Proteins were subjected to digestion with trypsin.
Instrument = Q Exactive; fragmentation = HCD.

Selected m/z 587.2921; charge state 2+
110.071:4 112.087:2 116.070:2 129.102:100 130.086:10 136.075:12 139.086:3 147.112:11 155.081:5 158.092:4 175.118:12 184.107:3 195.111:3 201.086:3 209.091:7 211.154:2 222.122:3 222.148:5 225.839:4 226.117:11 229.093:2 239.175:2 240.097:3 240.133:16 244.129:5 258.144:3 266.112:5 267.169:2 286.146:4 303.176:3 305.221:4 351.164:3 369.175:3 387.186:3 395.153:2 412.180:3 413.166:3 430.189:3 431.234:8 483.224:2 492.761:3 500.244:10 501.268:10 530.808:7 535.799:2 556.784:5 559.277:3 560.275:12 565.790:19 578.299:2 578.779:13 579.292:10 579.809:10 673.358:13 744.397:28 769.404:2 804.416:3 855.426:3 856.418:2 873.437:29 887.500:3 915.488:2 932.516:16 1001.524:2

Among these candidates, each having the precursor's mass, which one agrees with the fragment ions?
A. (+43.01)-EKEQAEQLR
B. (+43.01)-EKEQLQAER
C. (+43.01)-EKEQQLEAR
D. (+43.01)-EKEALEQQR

Option D.

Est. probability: 85%
Fragment ions: 175.118: y1+, 303.176: y2+, 431.234: y3+, 560.275: y4+, 673.358: y5+, 744.397: y6+, 873.437: y7+, 1001.524: y8+, 501.268: y8++, 430.189: b3+, 500.244: b8++, 158.092: y1-NH3+, 286.146: y2-NH3+, 855.426: y7-H2O+, 856.418: y7-NH3+, 492.761: y8-NH3++, 412.180: b3-H2O+, 413.166: b3-NH3+, 578.779: prec-NH3++, 112.087: immonium R-NH3